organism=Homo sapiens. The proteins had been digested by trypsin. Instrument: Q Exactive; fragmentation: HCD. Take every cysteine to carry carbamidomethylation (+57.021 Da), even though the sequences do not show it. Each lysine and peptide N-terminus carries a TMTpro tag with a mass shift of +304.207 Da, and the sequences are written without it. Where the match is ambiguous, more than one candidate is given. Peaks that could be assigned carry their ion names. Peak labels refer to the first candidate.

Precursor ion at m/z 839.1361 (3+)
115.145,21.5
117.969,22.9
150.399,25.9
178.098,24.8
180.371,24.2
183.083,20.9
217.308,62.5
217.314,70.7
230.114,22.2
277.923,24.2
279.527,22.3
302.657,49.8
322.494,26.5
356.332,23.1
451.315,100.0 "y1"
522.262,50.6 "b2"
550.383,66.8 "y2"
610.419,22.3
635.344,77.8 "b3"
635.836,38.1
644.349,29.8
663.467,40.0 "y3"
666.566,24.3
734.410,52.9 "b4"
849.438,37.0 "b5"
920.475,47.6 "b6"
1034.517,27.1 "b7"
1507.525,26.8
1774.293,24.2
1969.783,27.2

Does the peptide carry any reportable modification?
Yes, it bears phosphorylation on S9.

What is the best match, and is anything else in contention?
{"GCIVDANLS[Phospho]VLNLVIVK": "99%"}

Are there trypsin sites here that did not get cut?
No, none.

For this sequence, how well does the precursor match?
The error is -11.0 ppm relative to the theoretical m/z of 839.1453.

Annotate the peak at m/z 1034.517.
It is b7 at m/z 1034.517: the first 7 residues (GCIVDAN), charge 1+.

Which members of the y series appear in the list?
y1, y2 and y3.